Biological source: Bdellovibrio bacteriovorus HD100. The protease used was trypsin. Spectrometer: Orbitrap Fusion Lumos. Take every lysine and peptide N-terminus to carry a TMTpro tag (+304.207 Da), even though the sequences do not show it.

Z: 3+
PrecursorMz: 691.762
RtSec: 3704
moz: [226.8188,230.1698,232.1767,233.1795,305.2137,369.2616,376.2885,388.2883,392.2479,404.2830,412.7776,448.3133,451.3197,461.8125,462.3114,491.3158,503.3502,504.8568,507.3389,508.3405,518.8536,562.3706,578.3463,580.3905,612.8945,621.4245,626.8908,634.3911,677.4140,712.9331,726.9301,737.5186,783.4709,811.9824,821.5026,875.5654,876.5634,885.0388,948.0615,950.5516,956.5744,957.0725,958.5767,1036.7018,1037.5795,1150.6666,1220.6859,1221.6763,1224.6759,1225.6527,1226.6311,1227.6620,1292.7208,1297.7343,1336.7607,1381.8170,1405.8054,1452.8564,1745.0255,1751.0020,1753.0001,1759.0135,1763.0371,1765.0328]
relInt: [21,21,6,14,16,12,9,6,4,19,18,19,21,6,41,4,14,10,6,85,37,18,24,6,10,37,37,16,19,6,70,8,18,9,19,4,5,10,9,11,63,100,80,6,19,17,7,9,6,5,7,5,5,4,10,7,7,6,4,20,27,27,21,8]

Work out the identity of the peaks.
y1 +K at 451.3197; y2 +G at 508.3405; y3 +L at 621.4245; y5 +EA at 821.5026; y6 +E at 950.5516; y7 +S at 1037.5795; y8 +L at 1150.6666; y10 +SV at 1336.7607; b1 +K at 737.5186; b1++ at 369.2616; b2++ +S at 412.7776; b3++ +V at 462.3114; b4 +L at 1036.7018; b4++ at 518.8536; b5++ +S at 562.3706; b6++ +E at 626.8908; b7 +E at 1381.8170; b8 +A at 1452.8564; b8++ at 726.9301; b9++ +L at 783.4709; b10++ +G at 811.9824; y2-NH3 at 491.3158; tag ion at 305.2137

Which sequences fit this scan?
KSVLSEEALGK
Posterior probability: 99%
Could also be: -

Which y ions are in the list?
y1, y2, y3, y5, y6, y7, y8 and y10.

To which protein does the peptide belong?
OmpH protein (ompH, Q6MMX8), residues 74 to 84.